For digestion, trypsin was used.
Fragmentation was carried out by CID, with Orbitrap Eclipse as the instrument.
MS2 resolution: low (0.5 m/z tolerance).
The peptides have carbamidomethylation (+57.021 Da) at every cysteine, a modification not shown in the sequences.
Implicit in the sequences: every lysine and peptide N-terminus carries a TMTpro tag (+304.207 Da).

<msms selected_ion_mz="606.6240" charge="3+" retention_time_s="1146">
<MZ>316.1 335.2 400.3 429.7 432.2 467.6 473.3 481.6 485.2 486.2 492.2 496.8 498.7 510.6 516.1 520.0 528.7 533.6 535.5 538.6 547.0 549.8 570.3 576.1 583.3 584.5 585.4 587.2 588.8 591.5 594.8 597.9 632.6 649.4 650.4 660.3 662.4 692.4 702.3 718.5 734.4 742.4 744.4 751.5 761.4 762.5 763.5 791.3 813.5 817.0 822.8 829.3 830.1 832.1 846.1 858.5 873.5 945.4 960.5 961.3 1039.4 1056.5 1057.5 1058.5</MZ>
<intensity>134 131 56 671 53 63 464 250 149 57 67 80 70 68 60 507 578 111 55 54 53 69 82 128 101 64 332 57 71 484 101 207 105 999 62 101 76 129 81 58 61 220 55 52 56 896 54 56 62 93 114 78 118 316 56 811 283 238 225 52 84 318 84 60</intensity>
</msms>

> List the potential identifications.
GASELPTPCHECR (very high, 99%)

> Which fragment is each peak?
335.2: y2; 429.7: y6 2+; 492.2: a3; 528.7: y8 2+; 583.3: y4-H2O; 585.4: y9 2+; 649.4: b4; 650.4: b4 isotope; 742.4: b11 2+; 761.4: y5; 762.5: b5; 763.5: b5 isotope; 822.8: b12 2+; 858.5: y6; 960.5: b7; 1039.4: y8-NH3; 1056.5: y8